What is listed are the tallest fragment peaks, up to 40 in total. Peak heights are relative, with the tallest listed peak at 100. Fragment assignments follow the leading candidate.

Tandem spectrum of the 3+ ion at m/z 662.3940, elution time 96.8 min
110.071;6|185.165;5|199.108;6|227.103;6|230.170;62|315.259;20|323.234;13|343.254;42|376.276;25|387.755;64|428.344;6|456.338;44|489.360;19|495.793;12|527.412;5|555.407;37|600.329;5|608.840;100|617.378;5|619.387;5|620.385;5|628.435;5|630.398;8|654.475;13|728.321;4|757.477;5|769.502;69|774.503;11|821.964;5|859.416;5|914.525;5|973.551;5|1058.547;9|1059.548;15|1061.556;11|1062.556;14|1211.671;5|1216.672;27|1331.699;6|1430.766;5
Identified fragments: 376.276 [y1 +K(tmt)], 489.360 [y2 +L], 323.234 [y3++ +R], 774.503 [y4 +E], 387.755 [y4++], 495.793 [y6++ +TD], 1216.672 [y8 +PE], 608.840 [y8++], 1331.699 [y9 +D], 1430.766 [y10 +V], 821.964 [y12++ +LV], 343.254 [b1 +(tmt)-L], 456.338 [b2 +L], 555.407 [b3 +V], 654.475 [b4 +V], 769.502 [b5 +D], 1211.671 [b9], 628.435 [y3-NH3], 757.477 [y4-NH3], 973.551 [y6-NH3], 600.329 [y8-NH3++], 315.259 [a1], 428.344 [a2], 527.412 [a3], 199.108 [PE-CO internal], 227.103 [PE internal], 728.321 [PETDER internal], 230.170 [tag ion]
Best match: (tmt)-LLVVDPETDERLK(tmt)
Posterior probability: 99%
PTMs: a TMT 6/10/11-plex tag on the N-terminus and a TMT 6/10/11-plex tag on K13
Molecular formula: C83[13C]8H155N19[15N]2O27
Share of listed intensity explained: 87%
Backbone bonds with an ion: 10 of 12
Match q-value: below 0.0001

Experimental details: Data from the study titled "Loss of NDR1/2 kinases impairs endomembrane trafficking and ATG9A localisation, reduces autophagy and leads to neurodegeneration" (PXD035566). Biological source: Mus musculus. Recorded for this sample: strain: C57BL/6J background; material: hippocampus; time: postnatal day 20; extract: total proteome (phospho-enrichment flow-through), high-pH reversed-phase fraction; tmt mix: 5 control and 5 Ndr1/2 double knockout hippocampi; fraction: high-pH fraction 4. Digestion of the proteins employed trypsin. The peptide ions were fragmented by HCD; the mass spectrometer was Orbitrap Eclipse.